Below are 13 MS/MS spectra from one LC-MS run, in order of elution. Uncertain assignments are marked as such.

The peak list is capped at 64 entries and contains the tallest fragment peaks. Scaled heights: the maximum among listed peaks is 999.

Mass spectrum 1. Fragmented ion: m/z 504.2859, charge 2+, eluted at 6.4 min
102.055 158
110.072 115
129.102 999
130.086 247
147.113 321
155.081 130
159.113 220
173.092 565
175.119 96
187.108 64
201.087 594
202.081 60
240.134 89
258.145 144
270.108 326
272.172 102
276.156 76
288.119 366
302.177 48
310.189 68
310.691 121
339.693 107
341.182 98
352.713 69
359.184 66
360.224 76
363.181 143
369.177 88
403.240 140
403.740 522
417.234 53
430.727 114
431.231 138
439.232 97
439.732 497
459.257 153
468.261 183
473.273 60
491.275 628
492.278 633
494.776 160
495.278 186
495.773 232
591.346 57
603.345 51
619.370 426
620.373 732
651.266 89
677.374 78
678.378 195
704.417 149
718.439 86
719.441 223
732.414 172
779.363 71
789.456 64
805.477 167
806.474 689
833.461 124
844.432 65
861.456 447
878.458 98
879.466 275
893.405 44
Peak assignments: 147.113 [y1 +K], 276.156 [y2 +E], 879.466 [y7], 732.414 [b6], 861.456 [b7 +E], 431.231 [b7²⁺], 129.102 [y1-H2O], 130.086 [y1-NH3], 258.145 [y2-H2O], 844.432 [b7-NH3], 704.417 [a6], 833.461 [a7], 495.278 [p-H2O²⁺], 495.773 [p-NH3²⁺], 102.055 [imm. E]
Leading candidate: KW(+3.99)RGTVEK (speculative)
Observed mass: 1006.557 Da

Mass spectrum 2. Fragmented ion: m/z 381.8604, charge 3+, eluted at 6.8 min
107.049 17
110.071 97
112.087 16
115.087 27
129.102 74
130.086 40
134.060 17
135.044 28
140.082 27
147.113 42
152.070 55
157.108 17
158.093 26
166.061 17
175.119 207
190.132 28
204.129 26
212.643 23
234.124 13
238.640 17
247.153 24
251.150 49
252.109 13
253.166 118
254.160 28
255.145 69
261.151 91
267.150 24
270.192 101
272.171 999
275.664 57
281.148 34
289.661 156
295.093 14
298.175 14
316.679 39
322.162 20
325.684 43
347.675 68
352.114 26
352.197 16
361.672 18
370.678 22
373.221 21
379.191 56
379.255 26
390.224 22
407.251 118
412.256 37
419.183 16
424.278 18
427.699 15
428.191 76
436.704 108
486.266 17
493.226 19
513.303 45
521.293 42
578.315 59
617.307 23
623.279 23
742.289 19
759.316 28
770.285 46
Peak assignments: no ion series assigned
Leading candidate: unknown
Observed mass: 1142.559 Da

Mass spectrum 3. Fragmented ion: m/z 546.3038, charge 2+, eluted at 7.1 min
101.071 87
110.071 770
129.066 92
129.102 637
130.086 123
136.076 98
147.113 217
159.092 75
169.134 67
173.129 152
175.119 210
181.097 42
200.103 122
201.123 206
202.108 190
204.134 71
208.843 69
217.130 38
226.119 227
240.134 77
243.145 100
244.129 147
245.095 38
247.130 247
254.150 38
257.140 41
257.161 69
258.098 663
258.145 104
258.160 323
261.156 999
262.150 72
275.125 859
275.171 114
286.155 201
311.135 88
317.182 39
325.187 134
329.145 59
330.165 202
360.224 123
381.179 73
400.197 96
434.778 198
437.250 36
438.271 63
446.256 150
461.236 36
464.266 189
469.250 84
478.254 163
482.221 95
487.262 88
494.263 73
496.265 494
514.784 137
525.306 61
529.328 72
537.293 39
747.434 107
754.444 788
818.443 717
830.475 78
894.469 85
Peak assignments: 147.113 [y1 +K], 275.171 [y2 +Q], 747.434 [y7], 894.469 [y8 +M(+15.99)], 496.265 [y9²⁺ +P], 129.102 [y1-H2O], 130.086 [y1-NH3], 257.161 [y2-H2O], 258.145 [y2-NH3], 830.475 [y8-CH4SO], 464.266 [y9-CH4SO²⁺], 487.262 [y9-H2O²⁺], 169.134 [a2], 101.071 [imm. Q]
Leading candidate: VPM(+15.99)TSGVKQK isolated at M+1 (fair)
Observed mass: 1090.593 Da (M+1 peak)

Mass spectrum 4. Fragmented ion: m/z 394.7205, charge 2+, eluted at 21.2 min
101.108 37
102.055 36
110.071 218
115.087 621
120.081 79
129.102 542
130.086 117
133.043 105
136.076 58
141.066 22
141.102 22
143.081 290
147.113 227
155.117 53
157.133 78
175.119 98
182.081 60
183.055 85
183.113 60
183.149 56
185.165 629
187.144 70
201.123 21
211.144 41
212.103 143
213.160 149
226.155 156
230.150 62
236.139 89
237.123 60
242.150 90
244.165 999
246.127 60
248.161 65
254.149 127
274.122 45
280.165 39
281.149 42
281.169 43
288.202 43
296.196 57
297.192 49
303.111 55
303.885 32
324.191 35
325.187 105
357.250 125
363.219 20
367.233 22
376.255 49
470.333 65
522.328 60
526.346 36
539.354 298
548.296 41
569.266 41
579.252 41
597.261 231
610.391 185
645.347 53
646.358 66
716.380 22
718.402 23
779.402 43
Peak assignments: no ion series assigned
Leading candidate: none found
Observed mass: 787.426 Da

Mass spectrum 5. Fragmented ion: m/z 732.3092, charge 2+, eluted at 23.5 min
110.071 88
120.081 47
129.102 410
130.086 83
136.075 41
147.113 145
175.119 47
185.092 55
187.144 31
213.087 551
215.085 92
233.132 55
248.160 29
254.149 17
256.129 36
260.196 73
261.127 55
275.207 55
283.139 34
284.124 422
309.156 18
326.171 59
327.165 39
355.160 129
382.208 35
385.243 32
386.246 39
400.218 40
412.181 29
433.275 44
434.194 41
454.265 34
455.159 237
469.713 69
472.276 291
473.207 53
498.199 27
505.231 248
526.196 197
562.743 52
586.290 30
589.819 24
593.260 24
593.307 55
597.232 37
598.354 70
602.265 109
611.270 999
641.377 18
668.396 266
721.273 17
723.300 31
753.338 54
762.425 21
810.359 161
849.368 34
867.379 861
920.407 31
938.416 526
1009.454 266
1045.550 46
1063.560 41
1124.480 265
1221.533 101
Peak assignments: 147.113 [y1 +K], 275.207 [y2 +K], 433.275 [y4 +GT], 593.307 [y5 +C(+57.02)], 753.338 [y6 +C(+57.02)], 810.359 [y7 +G], 867.379 [y8 +G], 434.194 [y8²⁺], 938.416 [y9 +A], 469.713 [y9²⁺], 1009.454 [y10 +A], 505.231 [y10²⁺], 1124.480 [y11 +D], 562.743 [y11²⁺], 1221.533 [y12 +P], 611.270 [y12²⁺], 455.159 [b4], 526.196 [b5 +A], 597.232 [b6 +A], 129.102 [y1-H2O], 130.086 [y1-NH3], 849.368 [y8-H2O], 920.407 [y9-H2O], 602.265 [y12-H2O²⁺], 215.085 [a2], 498.199 [a5], 723.300 [p-H2O²⁺], 185.092 [internal PD-CO], 213.087 [internal PD], 284.124 [internal PDA], 355.160 [internal PDAA], 412.181 [internal PDAAG]
Leading candidate: C(+39.99)VPDAAGGC(+57.02)C(+57.02)GTKK (fair)
Observed mass: 1462.604 Da

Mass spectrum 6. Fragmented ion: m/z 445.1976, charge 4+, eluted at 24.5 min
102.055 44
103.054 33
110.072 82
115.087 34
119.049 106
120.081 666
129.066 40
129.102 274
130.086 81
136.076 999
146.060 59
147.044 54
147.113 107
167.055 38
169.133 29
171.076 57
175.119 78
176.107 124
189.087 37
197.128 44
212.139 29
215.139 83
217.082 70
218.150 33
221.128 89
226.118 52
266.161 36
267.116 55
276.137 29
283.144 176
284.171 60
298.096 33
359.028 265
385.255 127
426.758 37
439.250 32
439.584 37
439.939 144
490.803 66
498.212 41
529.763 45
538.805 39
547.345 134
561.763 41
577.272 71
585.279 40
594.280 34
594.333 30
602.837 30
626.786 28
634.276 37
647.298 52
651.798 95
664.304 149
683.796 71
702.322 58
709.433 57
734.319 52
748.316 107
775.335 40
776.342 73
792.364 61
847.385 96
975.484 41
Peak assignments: 147.113 [y1 +K], 284.171 [y2 +H], 634.276 [y4 +W(+3.99)C(+57.02)], 748.316 [y5 +N], 847.385 [y6 +V], 975.484 [y7 +K], 561.763 [y8²⁺ +M(+15.99)], 683.796 [y10²⁺ +DE], 734.319 [y11²⁺ +T], 129.102 [y1-H2O], 130.086 [y1-NH3], 266.161 [y2-H2O], 529.763 [y8-CH4SO²⁺], 651.798 [y10-CH4SO²⁺], 702.322 [y11-CH4SO²⁺], 283.144 [a2], 189.087 [internal TD-CO], 217.082 [internal TD], 276.137 [internal M(+15.99)K], 298.096 [internal C(+57.02)H], 102.055 [imm. E], 110.072 [imm. H], 120.081 [imm. F], 136.076 [imm. Y]
Leading candidate: YFTDEM(+15.99)KVNW(+3.99)C(+57.02)HK (fair)
Observed mass: 1776.761 Da

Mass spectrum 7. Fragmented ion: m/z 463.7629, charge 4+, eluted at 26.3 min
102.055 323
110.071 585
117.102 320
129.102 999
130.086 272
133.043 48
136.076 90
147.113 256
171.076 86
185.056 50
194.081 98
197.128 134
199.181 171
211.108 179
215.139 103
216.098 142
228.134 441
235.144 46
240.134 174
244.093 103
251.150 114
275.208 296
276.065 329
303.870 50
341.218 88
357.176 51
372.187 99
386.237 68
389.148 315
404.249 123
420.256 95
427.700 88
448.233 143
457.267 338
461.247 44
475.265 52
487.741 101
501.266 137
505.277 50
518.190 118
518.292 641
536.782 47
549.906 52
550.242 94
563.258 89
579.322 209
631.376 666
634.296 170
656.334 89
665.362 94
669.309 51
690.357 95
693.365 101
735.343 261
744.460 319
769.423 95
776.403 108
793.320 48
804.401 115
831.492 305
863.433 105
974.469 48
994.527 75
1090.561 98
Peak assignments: 147.113 [y1 +K], 275.208 [y2 +K], 404.249 [y3 +Q(+0.98)], 518.292 [y4 +N], 631.376 [y5 +I], 744.460 [y6 +L], 831.492 [y7 +S], 228.134 [b2 +VQ], 341.218 [b3 +L], 129.102 [y1-H2O], 130.086 [y1-NH3], 386.237 [y3-H2O], 501.266 [y4-NH3], 211.108 [b2-NH3], 1090.561 [b10-H2O], 216.098 [internal SQ], 244.093 [internal NQ(+0.98)], 251.150 [internal LH], 357.176 [internal INQ(+0.98)], 372.187 [internal NQ(+0.98)K], 110.071 [imm. H]
Leading candidate: VQLLHSQNTSLINQ(+0.98)KK (good)
Matched intensity: 53%; Bond coverage: 9 of 15; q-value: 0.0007; Observed mass: 1851.022 Da

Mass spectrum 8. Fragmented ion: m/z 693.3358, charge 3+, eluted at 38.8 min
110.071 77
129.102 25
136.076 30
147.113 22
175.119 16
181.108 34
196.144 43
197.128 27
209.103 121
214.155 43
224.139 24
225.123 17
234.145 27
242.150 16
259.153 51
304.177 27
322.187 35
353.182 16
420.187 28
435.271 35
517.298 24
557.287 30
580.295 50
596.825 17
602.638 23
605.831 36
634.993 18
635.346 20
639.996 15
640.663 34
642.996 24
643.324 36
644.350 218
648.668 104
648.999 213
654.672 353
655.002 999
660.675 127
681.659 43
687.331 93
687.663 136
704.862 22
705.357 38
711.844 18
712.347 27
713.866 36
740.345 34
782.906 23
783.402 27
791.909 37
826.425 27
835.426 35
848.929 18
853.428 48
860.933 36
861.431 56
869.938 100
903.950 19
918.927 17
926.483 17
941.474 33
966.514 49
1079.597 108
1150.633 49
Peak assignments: 175.119 [y1 +R], 517.298 [y3 +RW], 259.153 [y3²⁺], 941.474 [y7], 605.831 [y9²⁺ +IR], 713.866 [y11²⁺ +SE], 791.909 [y13²⁺ +GV], 918.927 [y15²⁺ +SS(+79.97)], 242.150 [b2 +QL], 596.825 [y9-H2O²⁺], 704.862 [y11-H2O²⁺], 705.357 [y11-NH3²⁺], 782.906 [y13-H2O²⁺], 783.402 [y13-NH3²⁺], 826.425 [y14-H3PO4²⁺], 869.938 [y15-H3PO4²⁺], 926.483 [y16-H3PO4²⁺], 224.139 [b2-H2O], 225.123 [b2-NH3], 214.155 [a2], 660.675 [p-H3PO4³⁺], 687.331 [p-H2O³⁺], 687.663 [p-NH3³⁺], 110.071 [imm. H]
Leading candidate: QLSS(+79.97)GVSEIRHTADRWR (tentative) / QLS(+79.97)SGVSEIRHTADRWR (speculative) / QLSSGVS(+79.97)EIRHTADRWR (speculative)
Too few site-determining ions to place the modification firmly.
Observed mass: 2076.986 Da

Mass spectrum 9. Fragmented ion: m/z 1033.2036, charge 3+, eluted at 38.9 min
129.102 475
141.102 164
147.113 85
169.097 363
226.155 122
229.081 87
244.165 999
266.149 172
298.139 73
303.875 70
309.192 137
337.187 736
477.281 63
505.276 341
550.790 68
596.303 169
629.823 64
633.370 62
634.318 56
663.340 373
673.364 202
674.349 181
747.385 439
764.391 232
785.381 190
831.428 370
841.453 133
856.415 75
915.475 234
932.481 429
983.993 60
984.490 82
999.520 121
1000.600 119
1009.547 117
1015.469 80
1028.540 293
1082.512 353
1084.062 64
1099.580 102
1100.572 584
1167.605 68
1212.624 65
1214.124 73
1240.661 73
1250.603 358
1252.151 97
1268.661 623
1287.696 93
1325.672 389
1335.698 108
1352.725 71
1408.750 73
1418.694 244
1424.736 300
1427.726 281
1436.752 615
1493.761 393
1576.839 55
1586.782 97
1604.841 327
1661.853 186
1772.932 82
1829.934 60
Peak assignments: no ion series assigned
Leading candidate: unknown
Observed mass: 3096.589 Da

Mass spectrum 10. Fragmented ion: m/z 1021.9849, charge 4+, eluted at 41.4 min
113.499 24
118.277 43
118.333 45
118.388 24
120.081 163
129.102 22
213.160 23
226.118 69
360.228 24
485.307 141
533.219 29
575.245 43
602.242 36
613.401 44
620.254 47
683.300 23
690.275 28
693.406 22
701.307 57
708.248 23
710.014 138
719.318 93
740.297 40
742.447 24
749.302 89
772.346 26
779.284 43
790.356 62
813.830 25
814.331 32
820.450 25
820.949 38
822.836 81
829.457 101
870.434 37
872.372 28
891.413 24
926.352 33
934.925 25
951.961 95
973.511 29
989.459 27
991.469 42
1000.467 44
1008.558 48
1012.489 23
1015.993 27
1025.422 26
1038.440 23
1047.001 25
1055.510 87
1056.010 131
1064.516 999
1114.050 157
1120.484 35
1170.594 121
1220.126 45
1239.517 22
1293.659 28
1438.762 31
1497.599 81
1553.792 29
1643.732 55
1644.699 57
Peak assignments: 485.307 [y4], 613.401 [y5 +K], 742.447 [y6 +E], 1438.762 [y12], 1553.792 [y13 +D], 870.434 [y15²⁺ +AD], 951.961 [y16²⁺ +Y], 1015.993 [y17²⁺ +Q], 1064.516 [y18²⁺ +P], 710.014 [y18³⁺], 1114.050 [y19²⁺ +V], 1170.594 [y20²⁺ +L], 1220.126 [y21²⁺ +V], 1293.659 [y22²⁺ +F], 533.219 [b6], 620.254 [b7 +S], 719.318 [b8 +V], 790.356 [b9 +A], 891.413 [b10 +T], 1038.440 [b11 +M(+15.99)], 1239.517 [b13 +NS], 1497.599 [b15 +EE], 129.102 [y1-H2O], 1055.510 [y18-H2O²⁺], 1056.010 [y18-NH3²⁺], 226.118 [b3-H2O], 602.242 [b7-H2O], 701.307 [b8-H2O], 772.346 [b9-H2O], 213.160 [internal VL], 360.228 [internal FVL], 575.245 [internal PQYAD], 690.275 [internal PQYADD], 120.081 [imm. F]
Leading candidate: VSGSSDSVATM(+15.99)NSEEFVLVPQYADDNSTKHEEKPQLK isolated at M+2 (firm)
Matched intensity: 72%; Bond coverage: 20 of 36; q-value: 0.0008; Observed mass: 4083.910 Da (M+2 peak)

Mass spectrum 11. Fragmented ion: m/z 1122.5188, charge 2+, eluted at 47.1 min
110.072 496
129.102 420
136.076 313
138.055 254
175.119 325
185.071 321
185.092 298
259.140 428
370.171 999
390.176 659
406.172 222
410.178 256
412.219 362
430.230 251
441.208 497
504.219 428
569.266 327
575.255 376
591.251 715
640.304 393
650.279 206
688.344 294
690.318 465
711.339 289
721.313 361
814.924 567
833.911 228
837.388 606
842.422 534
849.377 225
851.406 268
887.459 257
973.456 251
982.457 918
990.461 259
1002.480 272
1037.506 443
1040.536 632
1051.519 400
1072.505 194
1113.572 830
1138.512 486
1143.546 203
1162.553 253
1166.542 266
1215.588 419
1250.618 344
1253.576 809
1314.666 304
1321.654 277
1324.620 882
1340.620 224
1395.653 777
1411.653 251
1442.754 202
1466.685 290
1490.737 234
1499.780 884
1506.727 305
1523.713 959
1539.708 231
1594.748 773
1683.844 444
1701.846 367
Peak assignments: 390.176 [y3 +HAY], 504.219 [y4 +N], 591.251 [y5 +S], 690.318 [y6 +V], 837.388 [y7 +F], 1037.506 [y9 +SL], 1166.542 [y10 +E], 1253.576 [y11 +S], 1324.620 [y12 +A], 1395.653 [y13 +A], 1466.685 [y14 +A], 1523.713 [y15 +G], 1594.748 [y16 +A], 990.461 [y20²⁺], 650.279 [b6], 721.313 [b7 +A], 849.377 [b9 +GA], 410.178 [internal SNHA], 110.072 [imm. H], 136.076 [imm. Y]
Leading candidate: YTP(+15.99)SGQAGAAASESLFVSNHAY (fair)
Observed mass: 2243.023 Da

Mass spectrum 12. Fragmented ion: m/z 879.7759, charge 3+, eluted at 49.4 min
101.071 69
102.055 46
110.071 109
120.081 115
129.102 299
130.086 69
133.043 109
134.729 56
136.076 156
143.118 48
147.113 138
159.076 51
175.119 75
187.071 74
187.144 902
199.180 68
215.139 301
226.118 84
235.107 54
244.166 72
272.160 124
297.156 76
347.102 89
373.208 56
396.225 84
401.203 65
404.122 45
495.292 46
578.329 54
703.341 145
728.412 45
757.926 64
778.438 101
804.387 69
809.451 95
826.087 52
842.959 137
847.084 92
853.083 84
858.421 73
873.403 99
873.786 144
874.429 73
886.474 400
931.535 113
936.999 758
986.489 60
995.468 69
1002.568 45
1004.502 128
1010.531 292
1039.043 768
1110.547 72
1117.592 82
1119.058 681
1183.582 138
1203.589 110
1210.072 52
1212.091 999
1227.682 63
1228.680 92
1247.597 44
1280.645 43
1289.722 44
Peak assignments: 175.119 [y1 +R], 931.535 [y9], 1002.568 [y10 +A], 1227.682 [y12 +PQ], 778.438 [y15²⁺ +TAR], 842.959 [y16²⁺ +Q(+0.98)], 886.474 [y17²⁺ +S], 936.999 [y18²⁺ +T], 1010.531 [y19²⁺ +F], 1039.043 [y20²⁺ +G], 1119.058 [y21²⁺ +C(+57.02)], 1183.582 [y22²⁺ +E], 1212.091 [y23²⁺ +G], 215.139 [b2 +TL], 272.160 [b3 +G], 401.203 [b4 +E], 1110.547 [y21-NH3²⁺], 187.144 [a2], 244.166 [a3], 373.208 [a4], 159.076 [internal GE-CO], 187.071 [internal GE], 226.118 [internal PQ], 297.156 [internal PQA], 347.102 [internal GEC(+57.02)], 404.122 [internal GEC(+57.02)G], 101.071 [imm. Q], 102.055 [imm. E], 120.081 [imm. F], 133.043 [imm. C(cam)], 1228.680 [y12 13C]
Leading candidate: TLGEC(+57.02)GFTSQ(+0.98)TARPQAPATVGLAFR (good) / TLGEC(+57.02)GFTSQTARPQ(+0.98)APATVGLAFR (speculative)
Too few site-determining ions to place the modification firmly.
Matched intensity: 71%; Bond coverage: 13 of 24; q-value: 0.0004; Observed mass: 2636.306 Da

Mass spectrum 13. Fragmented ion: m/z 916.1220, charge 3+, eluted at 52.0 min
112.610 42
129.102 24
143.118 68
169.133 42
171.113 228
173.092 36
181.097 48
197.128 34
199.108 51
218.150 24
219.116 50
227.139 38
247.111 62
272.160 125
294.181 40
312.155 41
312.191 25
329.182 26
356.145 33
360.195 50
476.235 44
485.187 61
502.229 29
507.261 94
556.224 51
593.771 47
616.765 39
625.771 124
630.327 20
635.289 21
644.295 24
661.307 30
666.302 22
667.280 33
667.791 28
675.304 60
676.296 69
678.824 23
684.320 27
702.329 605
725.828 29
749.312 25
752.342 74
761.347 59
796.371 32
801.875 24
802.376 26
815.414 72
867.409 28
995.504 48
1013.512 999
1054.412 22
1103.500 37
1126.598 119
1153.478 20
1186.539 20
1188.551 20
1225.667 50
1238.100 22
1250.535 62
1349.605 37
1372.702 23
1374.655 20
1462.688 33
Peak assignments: 218.150 [y2 +AK], 476.235 [y4 +EE], 702.329 [y6 +PE], 815.414 [y7 +I], 1013.512 [y9 +PT], 507.261 [y9²⁺], 1126.598 [y10 +L], 1225.667 [y11 +V], 1372.702 [y12 +M(+15.99)], 1238.100 [y22²⁺], 171.113 [b2 +VA], 272.160 [b3 +T], 1188.551 [b11], 1374.655 [b13 +SV], 761.347 [b14²⁺ +M(+15.99)], 129.102 [y1-H2O], 329.182 [y3-H2O], 684.320 [y6-H2O], 995.504 [y9-H2O], 678.824 [b13-H2O²⁺], 752.342 [b14-H2O²⁺], 801.875 [b15-H2O²⁺], 802.376 [b15-NH3²⁺], 143.118 [a2], 169.133 [internal PV-CO], 173.092 [internal AT], 181.097 [internal TP-H2O], 197.128 [internal PV], 199.108 [internal TP], 219.116 [internal VM(+15.99)-CO], 247.111 [internal VM(+15.99)], 294.181 [internal LPT-H2O], 312.155 [internal PVD], 312.191 [internal LPT], 356.145 [internal PEE], 360.195 [internal M(+15.99)VL], 485.187 [internal PEEE], 502.229 [internal PVDW(+3.99)], 556.224 [internal PEEEA], 630.327 [internal PVDW(+3.99)K]
Leading candidate: VATPVDW(+3.99)KDGDSVM(+15.99)VLPTIPEEEAK (speculative)
Observed mass: 2745.344 Da

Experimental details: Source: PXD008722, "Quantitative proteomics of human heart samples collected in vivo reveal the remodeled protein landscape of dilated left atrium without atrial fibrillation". Organism(s): Homo sapiens. Sample details: material: right atrium biopsy; clinical group: mitral valve regurgitation; fraction: 1. Peptides were generated by digestion with trypsin. Run on Q Exactive, fragmented with HCD.